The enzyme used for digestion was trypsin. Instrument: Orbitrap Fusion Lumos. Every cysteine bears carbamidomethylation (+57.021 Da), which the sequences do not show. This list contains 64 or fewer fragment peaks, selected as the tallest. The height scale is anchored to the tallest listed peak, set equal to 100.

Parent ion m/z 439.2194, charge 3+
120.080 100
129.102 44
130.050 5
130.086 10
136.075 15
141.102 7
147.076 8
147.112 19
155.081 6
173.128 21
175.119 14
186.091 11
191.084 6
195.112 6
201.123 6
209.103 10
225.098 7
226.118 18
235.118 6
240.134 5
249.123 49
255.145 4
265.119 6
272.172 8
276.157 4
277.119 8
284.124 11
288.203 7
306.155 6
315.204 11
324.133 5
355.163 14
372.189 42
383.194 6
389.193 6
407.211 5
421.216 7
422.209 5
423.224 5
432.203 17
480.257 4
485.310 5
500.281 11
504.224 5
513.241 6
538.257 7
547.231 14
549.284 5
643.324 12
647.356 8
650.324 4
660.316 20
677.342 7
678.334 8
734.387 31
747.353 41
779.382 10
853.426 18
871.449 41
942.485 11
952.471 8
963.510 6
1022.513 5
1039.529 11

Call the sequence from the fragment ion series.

A precursor at m/z 439.2194 with charge 3+ means a neutral mass of 1314.636 Da.

y ladder from the C-terminus, baseline water + proton = 19.018:
y1 147.076: +128.058 = Q
y3 372.189: +225.113 = possibly P + Q (order not shown)
y4 500.281: +128.092 = K
y5 647.356: +147.075 = F
y6 734.387: +87.031 = S
y7 871.449: +137.062 = H
y8 942.485: +71.036 = A
y9 1039.529: +97.044 = P
Final y -> MH+: 276.11 = possibly E + F (order not shown)

The steps fix <gap 276.11>PAHSFK<gap 225.113>Q, where a mass stands for residues that they leave open.

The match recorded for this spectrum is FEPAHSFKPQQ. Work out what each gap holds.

Gap 276.11 -> FE (276.111)
Gap 225.113 -> PQ (225.111)
Whole peptide: calculated 1314.636 Da, measured 1314.636.

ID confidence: 99%
Fragment ions:
- 147.08: y1
- 372.19: y3
- 500.28: y4
- 647.36: y5
- 734.39: y6
- 871.45: y7
- 942.49: y8
- 1039.53: y9
- 277.12: b2
- 130.05: y1-NH3
- 355.16: y3-NH3
- 853.43: y7-H2O
- 1022.51: y9-NH3
- 249.12: a2
- 209.10: internal-AH
- 225.10: internal-HS
- 226.12: internal-PQ
- 306.16: internal-PAH
- 120.08: imm(F)